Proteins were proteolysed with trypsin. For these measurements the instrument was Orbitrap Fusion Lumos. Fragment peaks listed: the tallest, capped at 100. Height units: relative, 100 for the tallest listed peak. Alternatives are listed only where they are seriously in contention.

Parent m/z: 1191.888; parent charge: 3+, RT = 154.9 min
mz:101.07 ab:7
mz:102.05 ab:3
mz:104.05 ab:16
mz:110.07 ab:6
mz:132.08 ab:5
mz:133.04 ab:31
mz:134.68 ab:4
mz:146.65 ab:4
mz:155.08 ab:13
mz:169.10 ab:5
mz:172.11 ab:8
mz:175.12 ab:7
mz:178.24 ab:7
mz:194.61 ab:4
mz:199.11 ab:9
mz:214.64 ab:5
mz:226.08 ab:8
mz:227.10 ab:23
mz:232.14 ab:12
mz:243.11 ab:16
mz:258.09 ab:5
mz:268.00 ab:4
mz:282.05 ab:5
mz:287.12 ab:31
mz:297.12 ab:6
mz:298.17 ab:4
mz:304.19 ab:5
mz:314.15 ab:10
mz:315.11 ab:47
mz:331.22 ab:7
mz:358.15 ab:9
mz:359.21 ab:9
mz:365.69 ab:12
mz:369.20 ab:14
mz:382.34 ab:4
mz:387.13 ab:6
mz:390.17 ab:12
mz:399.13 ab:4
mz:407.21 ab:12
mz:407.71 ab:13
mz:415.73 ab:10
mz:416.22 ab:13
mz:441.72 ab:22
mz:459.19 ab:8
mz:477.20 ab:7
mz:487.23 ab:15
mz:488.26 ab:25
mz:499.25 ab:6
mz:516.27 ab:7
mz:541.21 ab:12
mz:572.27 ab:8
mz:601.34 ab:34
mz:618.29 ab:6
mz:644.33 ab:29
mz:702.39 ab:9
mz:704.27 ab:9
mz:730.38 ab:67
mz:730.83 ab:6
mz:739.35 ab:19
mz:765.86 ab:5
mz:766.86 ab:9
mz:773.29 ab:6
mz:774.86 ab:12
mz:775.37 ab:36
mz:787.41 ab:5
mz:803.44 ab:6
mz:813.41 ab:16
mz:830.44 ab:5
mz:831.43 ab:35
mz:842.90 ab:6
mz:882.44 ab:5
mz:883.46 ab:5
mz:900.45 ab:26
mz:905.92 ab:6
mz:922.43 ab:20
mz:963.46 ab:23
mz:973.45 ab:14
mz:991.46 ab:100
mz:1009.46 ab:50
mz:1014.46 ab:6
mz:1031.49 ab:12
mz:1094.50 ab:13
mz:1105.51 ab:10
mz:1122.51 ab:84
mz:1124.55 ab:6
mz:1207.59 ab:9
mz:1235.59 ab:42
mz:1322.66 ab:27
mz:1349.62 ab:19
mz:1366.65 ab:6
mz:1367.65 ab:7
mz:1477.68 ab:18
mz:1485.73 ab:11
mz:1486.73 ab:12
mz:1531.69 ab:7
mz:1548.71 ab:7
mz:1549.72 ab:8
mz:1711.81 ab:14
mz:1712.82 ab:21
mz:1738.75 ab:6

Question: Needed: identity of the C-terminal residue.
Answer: The residue is arginine (R).

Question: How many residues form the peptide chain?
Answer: A total of 29 residues.

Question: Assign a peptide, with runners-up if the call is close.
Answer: [TMT6plex]-EELETC[Carbamidomethyl]MINQAPGC[Carbamidomethyl]PEYSILSFMGAFHGR 0.99

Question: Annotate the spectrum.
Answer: y1 175.12, y2 232.14, y3 369.20, y4 516.27, y6 644.33, y7 775.37, y8 922.43, y9 1009.46, y12 1322.66, y13 1485.73, y15 1711.81, b1 359.21, b2 488.26, b3 601.34, b4 730.38, b5 831.43, b6 991.46, b7 1122.51, b8 1235.59, b9 1349.62, b10 1477.68, b11 1548.71, y4-NH3 499.25, b5-H2O 813.41, b6-H2O 973.45, b11-NH3 1531.69, a1 331.22, a4 702.39, a5 803.44, a6 963.46, a7 1094.50, a8 1207.59, int. PG 155.08, int. AP 169.10, int. PE-CO 199.11, int. PE 227.10, int. NQ 243.11, int. C[Carbamidomethyl]P 258.09, int. NQA 314.15, int. PGC[Carbamidomethyl] 315.11, int. C[Carbamidomethyl]PE 387.13, int. PEY 390.17, int. PEYS 477.20, int. PGC[Carbamidomethyl]PE 541.21, int. PGC[Carbamidomethyl]PEY 704.27, Imm-Q 101.07, Imm-E 102.05, Imm-M 104.05, Imm-H 110.07, Imm-C(cam) 133.04, y13 13C 1486.73, b11 13C 1549.72, y15 13C 1712.82

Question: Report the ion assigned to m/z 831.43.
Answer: The ion b5 accounts for m/z 831.43: the first 5 residues (EELET), charge 1+.

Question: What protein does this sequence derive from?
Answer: 4-aminobutyrate aminotransferase, mitochondrial (ABAT, A0ABI7WPM3), residues 192 to 220.